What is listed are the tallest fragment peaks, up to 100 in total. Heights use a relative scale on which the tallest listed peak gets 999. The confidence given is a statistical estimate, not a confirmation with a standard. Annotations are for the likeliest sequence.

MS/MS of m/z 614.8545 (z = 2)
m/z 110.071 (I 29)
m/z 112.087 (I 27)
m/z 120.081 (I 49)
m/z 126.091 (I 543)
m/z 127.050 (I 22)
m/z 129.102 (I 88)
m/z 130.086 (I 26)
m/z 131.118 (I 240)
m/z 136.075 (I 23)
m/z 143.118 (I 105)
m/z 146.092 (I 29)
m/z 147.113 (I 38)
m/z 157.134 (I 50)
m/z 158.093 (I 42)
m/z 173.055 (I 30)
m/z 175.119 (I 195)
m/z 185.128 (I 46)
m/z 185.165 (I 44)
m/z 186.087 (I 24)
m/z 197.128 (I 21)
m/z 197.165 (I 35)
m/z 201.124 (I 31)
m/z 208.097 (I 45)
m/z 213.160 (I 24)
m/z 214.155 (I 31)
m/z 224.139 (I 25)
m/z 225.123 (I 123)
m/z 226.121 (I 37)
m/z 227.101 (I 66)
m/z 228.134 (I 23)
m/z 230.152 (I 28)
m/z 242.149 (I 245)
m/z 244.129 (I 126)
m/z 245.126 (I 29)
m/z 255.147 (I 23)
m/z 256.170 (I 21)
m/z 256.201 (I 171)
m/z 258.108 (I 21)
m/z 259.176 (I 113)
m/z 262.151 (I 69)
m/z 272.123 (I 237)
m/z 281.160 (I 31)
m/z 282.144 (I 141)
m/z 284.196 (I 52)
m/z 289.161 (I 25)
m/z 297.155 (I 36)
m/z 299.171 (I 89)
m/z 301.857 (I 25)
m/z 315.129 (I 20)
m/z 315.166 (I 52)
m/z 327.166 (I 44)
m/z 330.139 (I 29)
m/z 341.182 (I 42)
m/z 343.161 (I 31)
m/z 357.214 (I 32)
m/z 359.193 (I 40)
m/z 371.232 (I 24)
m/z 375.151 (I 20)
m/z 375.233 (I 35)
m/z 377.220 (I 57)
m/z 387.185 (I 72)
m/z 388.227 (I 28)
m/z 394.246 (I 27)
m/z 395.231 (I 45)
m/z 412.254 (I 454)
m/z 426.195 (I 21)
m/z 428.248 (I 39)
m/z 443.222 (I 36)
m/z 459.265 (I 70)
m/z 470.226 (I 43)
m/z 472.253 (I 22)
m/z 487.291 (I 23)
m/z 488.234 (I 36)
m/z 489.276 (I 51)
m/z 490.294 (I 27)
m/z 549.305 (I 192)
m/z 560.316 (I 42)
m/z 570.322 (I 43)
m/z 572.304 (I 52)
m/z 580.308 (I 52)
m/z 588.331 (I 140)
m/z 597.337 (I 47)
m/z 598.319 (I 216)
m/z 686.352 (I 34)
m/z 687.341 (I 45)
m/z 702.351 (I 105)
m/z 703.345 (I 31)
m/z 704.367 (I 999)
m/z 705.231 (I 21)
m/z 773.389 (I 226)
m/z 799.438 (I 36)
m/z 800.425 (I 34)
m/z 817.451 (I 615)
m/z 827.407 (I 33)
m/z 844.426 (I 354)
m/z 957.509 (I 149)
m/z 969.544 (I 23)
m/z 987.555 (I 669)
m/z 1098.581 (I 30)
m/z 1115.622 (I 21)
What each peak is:
* 112.087 = imm. R-NH3
* 126.091 = imm. K(ac)-NH3
* 143.118 = imm. K(ac)
* 158.093 = y1-NH3
* 175.119 = y1
* 186.087 = internal-AN
* 201.124 = internal-IS
* 214.155 = a2
* 224.139 = b2-H2O
* 225.123 = b2-NH3
* 228.134 = internal-NL
* 242.149 = b2
* 245.126 = y2-NH3
* 256.201 = internal-K[Acetyl]I-CO
* 262.151 = y2
* 284.196 = internal-K[Acetyl]I
* 297.155 = internal-NLS-H2O
* 299.171 = internal-QK[Acetyl]
* 315.166 = internal-NLS
* 330.139 = internal-SGAN
* 375.233 = y3
* 394.246 = b3-H2O
* 395.231 = b3-NH3
* 412.254 = b3
* 428.248 = internal-K[Acetyl]ISG
* 472.253 = y4-NH3
* 489.276 = y4
* 549.305 = y10-H2O^2
* 560.316 = y5
* 686.352 = y7-H2O
* 687.341 = y7-NH3
* 704.367 = y7
* 799.438 = y8-H2O
* 800.425 = y8-NH3
* 817.451 = y8
* 969.544 = y9-H2O
* 987.555 = y9
* 1098.581 = y10-NH3
* 1115.622 = y10
Proposed sequence: IQK[Acetyl]ISGANLSR
Probability: 0.90
Modifications: acetylation on K3
Elemental formula: C52H93N17O17
Mass error: +0.7 ppm
Bonds covered: 9 of 10
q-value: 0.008
Stretches of unproven order: S5-G6

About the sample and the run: The proteins had been digested by trypsin. Spectra were acquired by HCD fragmentation; the instrument was Q Exactive.